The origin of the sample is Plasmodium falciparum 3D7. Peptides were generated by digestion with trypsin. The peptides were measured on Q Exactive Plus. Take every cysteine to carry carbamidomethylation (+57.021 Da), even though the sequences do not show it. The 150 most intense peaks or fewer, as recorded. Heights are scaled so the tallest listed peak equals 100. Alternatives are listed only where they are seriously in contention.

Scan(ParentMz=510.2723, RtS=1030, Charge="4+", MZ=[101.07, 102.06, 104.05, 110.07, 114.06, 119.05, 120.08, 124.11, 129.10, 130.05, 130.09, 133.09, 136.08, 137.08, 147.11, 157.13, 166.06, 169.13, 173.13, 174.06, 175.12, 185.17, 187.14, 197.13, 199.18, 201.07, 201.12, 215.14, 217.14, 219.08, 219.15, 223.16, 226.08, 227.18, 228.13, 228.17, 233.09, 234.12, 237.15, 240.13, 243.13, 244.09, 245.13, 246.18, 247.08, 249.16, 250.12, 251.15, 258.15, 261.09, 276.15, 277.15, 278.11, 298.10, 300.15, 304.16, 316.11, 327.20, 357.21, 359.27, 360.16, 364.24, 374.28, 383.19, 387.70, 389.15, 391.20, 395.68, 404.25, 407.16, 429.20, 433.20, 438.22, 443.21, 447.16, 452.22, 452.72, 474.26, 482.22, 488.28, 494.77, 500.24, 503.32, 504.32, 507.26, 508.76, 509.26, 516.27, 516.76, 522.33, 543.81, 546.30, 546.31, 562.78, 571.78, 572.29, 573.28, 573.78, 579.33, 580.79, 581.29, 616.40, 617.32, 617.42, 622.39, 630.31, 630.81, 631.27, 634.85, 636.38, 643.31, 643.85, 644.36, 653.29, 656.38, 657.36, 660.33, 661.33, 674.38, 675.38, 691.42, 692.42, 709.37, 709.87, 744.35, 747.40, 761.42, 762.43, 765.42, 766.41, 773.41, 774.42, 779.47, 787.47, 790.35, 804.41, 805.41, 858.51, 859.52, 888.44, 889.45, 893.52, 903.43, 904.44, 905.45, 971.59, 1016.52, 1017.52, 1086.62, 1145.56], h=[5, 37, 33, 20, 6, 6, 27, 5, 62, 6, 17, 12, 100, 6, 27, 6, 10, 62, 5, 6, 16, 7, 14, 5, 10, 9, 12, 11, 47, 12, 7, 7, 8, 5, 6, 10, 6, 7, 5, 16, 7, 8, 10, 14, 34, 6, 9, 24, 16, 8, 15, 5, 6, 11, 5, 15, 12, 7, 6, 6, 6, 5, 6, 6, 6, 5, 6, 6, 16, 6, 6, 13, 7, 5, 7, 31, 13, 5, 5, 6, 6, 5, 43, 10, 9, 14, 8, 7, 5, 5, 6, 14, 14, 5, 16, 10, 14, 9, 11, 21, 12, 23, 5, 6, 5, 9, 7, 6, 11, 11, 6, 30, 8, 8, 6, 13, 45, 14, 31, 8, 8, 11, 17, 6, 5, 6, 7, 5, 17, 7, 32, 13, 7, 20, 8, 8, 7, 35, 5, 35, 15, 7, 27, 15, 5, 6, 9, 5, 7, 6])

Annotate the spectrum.
147.11: y_1, 276.15: y_2, 404.25: y_3, 503.32: y_4, 616.40: y_5, 779.47: y_6, 893.52: y_7, 251.15: b_2, 364.24: b_3, 387.70: b_7++, 903.43: b_8, 452.22: b_8++, 1016.52: b_9, 1145.56: b_10, 573.28: b_10++, 630.31: b_11++, 129.10: y_1-H2O, 130.09: y_1-NH3, 258.15: y_2-H2O, 443.21: b_8-H2O++, 223.16: a_2, 357.21: internal VKE, 389.15: internal ENY-H2O, 391.20: internal NYI, 407.16: internal ENY, 102.06: E immonium, 110.07: H immonium, 136.08: Y immonium, 137.08: Y immonium 13C, 452.72: b_8++ 13C, 504.32: y_4 13C, 573.78: b_10++ 13C, 630.81: b_11++ 13C, 904.44: b_8 13C, 905.45: b_8 13C2, 1017.52: b_9 13C

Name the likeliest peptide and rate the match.
IHLHGSEEIENYIVKEK
Estimated confidence: near certain

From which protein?
PhIL1 interacting protein PIP2 (PF3D7_1431100, Q8ILF4), residues 105 to 121.

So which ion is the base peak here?
The annotation at m/z 136.08 is Y immonium, which stands for the immonium ion of tyrosine.

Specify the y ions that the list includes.
y1, y2, y3, y4, y5, y6 and y7.

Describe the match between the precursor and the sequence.
Expected m/z 510.2706; deviation +3.4 ppm.